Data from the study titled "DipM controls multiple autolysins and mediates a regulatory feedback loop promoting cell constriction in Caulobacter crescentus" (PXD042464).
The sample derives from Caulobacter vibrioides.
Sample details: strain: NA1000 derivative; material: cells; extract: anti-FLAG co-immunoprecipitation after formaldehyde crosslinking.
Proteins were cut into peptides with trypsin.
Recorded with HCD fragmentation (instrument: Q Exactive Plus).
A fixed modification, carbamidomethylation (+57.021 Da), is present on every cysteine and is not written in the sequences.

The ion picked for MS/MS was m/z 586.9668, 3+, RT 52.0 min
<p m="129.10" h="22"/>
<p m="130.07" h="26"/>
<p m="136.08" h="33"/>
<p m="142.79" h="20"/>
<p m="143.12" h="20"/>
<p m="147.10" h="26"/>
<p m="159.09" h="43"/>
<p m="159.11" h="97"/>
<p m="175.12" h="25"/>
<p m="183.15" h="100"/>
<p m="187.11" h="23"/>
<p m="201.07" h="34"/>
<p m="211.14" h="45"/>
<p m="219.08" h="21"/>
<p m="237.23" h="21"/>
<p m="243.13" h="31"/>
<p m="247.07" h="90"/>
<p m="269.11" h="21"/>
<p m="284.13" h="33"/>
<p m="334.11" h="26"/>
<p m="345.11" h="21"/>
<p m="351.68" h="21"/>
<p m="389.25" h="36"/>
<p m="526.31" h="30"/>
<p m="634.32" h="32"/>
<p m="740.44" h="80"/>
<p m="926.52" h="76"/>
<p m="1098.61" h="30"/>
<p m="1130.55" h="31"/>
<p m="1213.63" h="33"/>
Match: MDSVIDTAWTIHTLR [0.99]
Modified residues: none | Monoisotopic mass: 1757.8771 Da | Organism: Caulobacter vibrioides | Measured neutral mass: 1757.879 Da | Cleavage: one end was not made by the enzyme | Residues the ladder does not order: M1-D2, V4-I5, T7-A8, T10-I11, T13-L14
Ion assignments:
<p m="129.10" h="22"/> (?)
<p m="130.07" h="26"/> (?)
<p m="136.08" h="33"/> (?)
<p m="142.79" h="20"/> (?)
<p m="143.12" h="20"/> (?)
<p m="147.10" h="26"/> (?)
<p m="159.09" h="43"/> (W immonium)
<p m="159.11" h="97"/> (SV-CO internal)
<p m="175.12" h="25"/> (y1)
<p m="183.15" h="100"/> (?)
<p m="187.11" h="23"/> (SV internal)
<p m="201.07" h="34"/> (?)
<p m="211.14" h="45"/> (?)
<p m="219.08" h="21"/> (a2)
<p m="237.23" h="21"/> (?)
<p m="243.13" h="31"/> (?)
<p m="247.07" h="90"/> (b2)
<p m="269.11" h="21"/> (?)
<p m="284.13" h="33"/> (?)
<p m="334.11" h="26"/> (b3)
<p m="345.11" h="21"/> (?)
<p m="351.68" h="21"/> (?)
<p m="389.25" h="36"/> (y3)
<p m="526.31" h="30"/> (y4)
<p m="634.32" h="32"/> (?)
<p m="740.44" h="80"/> (y6)
<p m="926.52" h="76"/> (y7)
<p m="1098.61" h="30"/> (y9)
<p m="1130.55" h="31"/> (?)
<p m="1213.63" h="33"/> (y10)